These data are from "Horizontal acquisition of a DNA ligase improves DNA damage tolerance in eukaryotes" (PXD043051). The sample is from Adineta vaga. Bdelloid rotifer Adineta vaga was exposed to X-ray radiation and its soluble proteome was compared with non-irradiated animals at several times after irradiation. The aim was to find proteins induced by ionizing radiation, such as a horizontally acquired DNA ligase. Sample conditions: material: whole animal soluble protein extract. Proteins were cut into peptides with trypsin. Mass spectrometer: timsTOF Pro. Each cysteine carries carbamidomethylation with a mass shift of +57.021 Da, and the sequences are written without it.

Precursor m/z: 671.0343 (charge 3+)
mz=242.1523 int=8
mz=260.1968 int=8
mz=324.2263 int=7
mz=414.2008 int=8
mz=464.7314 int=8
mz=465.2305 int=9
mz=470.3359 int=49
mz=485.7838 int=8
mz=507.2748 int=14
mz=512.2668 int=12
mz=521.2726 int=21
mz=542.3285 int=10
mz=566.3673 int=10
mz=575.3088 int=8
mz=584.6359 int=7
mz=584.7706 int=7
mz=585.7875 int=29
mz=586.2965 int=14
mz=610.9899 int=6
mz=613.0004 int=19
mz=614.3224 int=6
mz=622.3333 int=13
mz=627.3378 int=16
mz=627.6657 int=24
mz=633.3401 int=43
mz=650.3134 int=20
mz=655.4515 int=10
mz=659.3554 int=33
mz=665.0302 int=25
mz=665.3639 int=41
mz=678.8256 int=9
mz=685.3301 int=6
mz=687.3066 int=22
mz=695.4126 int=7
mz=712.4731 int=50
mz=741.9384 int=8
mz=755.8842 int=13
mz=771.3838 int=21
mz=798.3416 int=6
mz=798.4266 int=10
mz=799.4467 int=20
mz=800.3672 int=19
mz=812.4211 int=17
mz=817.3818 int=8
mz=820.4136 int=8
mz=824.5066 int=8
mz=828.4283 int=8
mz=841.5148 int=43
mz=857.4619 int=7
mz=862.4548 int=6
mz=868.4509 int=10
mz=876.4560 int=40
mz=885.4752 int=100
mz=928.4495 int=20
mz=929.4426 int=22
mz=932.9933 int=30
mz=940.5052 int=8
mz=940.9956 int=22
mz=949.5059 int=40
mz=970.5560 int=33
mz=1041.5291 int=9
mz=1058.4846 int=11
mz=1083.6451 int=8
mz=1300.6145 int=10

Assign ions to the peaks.
- b2, 242.15
- y2, 260.20
- b4, 414.20
- b8++, 464.73
- b8++ 13C, 465.23
- y4, 470.34
- y9++, 485.78
- b9-H2O++, 512.27
- b9++, 521.27
- y10++, 542.33
- b10++, 585.79
- y17+++, 633.34
- b11++, 650.31
- y6, 655.45
- parent-H2O+++, 665.03
- parent-NH3+++, 665.36
- b12++, 678.83
- b6, 685.33
- y7, 712.47
- y13++, 741.94
- b14++, 771.38
- y14++, 799.45
- b7, 800.37
- y8, 841.51
- b16++, 876.46
- y16++, 885.48
- b8, 928.45
- b17++, 932.99
- y17-H2O++, 940.51
- y17-NH3++, 941.00
- y17++, 949.51
- y9, 970.56
- b9, 1041.53
- y10, 1083.65

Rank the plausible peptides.
LQGDDRDKLEEGGKPLLK (confident)